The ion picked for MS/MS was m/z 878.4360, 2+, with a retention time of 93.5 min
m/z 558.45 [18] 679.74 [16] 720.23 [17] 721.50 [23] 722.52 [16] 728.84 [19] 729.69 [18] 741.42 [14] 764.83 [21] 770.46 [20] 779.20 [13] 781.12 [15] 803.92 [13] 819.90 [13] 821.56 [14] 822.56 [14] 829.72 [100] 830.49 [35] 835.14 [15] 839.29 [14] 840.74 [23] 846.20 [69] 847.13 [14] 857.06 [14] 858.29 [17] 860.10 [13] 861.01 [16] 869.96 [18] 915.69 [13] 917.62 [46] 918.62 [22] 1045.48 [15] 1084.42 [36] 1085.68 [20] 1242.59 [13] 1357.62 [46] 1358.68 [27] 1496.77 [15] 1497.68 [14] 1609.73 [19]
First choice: DLAVDSAS[+79.9663]PVYQAVIK - high; DLAVDS[+79.9663]ASPVYQAVIK - very low
Mods: phosphorylation on S8; Monoisotopic mass: 1754.8492 Da; Precursor mass error: +4.7 ppm; Matched intensity: 47%; Source protein: LIM domain-binding protein 3 (Ldb3, Q9JKS4); Location: 233-248
Assignments, taking the likeliest candidate:
m/z 558.45 [18][y5] 679.74 [16][?] 720.23 [17][?] 721.50 [23][y6] 722.52 [16][?] 728.84 [19][y13++] 729.69 [18][?] 741.42 [14][b8-H3PO4] 764.83 [21][?] 770.46 [20][?] 779.20 [13][?] 781.12 [15][?] 803.92 [13][?] 819.90 [13][?] 821.56 [14][?] 822.56 [14][?] 829.72 [100][prec-H3PO4++] 830.49 [35][?] 835.14 [15][?] 839.29 [14][b8] 840.74 [23][?] 846.20 [69][?] 847.13 [14][?] 857.06 [14][?] 858.29 [17][?] 860.10 [13][?] 861.01 [16][?] 869.96 [18][?] 915.69 [13][?] 917.62 [46][y8] 918.62 [22][y8 13C] 1045.48 [15][?] 1084.42 [36][y9] 1085.68 [20][?] 1242.59 [13][y11] 1357.62 [46][y12] 1358.68 [27][y12 13C] 1496.77 [15][b14] 1497.68 [14][b14 13C] 1609.73 [19][b15]

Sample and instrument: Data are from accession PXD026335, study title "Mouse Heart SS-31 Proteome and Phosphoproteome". Organism: Mus musculus. The peptides come from proteins digested with trypsin. Ion dissociation was performed by CID. Fragment tolerance: 0.5 m/z.